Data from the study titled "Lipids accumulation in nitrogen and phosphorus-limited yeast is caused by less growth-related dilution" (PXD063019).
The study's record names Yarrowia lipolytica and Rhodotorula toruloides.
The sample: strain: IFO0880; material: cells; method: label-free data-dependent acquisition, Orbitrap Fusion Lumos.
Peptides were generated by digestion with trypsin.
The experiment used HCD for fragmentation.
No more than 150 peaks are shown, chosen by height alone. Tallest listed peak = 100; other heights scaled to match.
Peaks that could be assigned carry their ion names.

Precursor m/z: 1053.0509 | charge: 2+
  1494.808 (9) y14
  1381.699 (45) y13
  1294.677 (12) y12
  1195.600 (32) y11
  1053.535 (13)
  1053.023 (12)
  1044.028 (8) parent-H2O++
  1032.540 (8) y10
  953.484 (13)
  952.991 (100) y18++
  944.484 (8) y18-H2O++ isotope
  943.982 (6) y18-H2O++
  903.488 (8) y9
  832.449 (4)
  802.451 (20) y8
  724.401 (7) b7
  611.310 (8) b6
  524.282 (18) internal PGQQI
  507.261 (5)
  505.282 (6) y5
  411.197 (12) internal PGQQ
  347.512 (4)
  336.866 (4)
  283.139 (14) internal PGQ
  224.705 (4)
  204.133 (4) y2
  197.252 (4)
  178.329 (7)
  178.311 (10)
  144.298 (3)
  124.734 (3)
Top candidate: VTPGQQISVYETPSLGMLGK
Chance of being right: 0.99
Modified residues: none
Monoisotopic mass: 2104.0874 Da
Cleavages seen: 10 of 19
From protein: Eukaryotic translation initiation factor 3 subunit B (PRT1, A0A0K3CEB3)
Location: 312-331
Observed mass: 2104.087 Da
Residues the ladder does not order: V1-T2, P3-Q6, P13-L15, G16-L18, G19-K20